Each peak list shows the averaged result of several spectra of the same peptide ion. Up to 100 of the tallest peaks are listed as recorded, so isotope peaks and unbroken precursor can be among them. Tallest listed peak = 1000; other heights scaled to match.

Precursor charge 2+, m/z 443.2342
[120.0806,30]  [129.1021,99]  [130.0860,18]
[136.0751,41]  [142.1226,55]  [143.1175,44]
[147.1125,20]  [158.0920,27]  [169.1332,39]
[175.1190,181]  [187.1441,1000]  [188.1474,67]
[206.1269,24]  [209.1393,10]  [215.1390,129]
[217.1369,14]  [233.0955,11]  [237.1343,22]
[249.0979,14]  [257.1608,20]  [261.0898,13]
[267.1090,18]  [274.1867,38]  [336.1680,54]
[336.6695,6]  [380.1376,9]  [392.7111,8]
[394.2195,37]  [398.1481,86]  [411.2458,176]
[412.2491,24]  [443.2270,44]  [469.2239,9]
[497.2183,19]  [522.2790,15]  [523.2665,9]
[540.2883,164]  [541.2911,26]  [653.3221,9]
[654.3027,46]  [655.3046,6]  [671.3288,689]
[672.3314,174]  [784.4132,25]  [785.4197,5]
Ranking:
- TIMEHVR (confident)
Modifications: none | Molecular formula: C37H64N12O11S | Calculated monoisotopic mass: 884.4538 Da | Protein: Carboxypeptidase A4 (CPA4, Q9UI42) | Protein positions: 411-417 | Organism: Homo sapiens | Residues whose order the peaks leave open: none
Annotated peaks:
* 175.1190 = y1
* 274.1867 = y2
* 411.2458 = y3
* 540.2883 = y4
* 671.3288 = y5
* 336.1680 = y5 2+
* 784.4132 = y6
* 392.7111 = y6 2+
* 215.1390 = b2
* 158.0920 = y1-NH3
* 257.1608 = y2-NH3
* 394.2195 = y3-NH3
* 522.2790 = y4-H2O
* 523.2665 = y4-NH3
* 653.3221 = y5-H2O
* 654.3027 = y5-NH3
* 187.1441 = a2
* 443.2270 = prec 2+
* 209.1393 = int(HV-CO)
* 233.0955 = int(ME-CO)
* 237.1343 = int(HV)
* 249.0979 = int(EH-H2O)
* 261.0898 = int(ME)
* 267.1090 = int(EH)
* 380.1376 = int(MEH-H2O)
* 398.1481 = int(MEH)
* 497.2183 = int(MEHV)
* 188.1474 = a2 13C
* 336.6695 = y5 2+ 13C
* 412.2491 = y3 13C
* 541.2911 = y4 13C
* 655.3046 = y5-NH3 13C
* 672.3314 = y5 13C
* 785.4197 = y6 13C

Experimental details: The sample is from Homo sapiens. Which fragmentation method? HCD.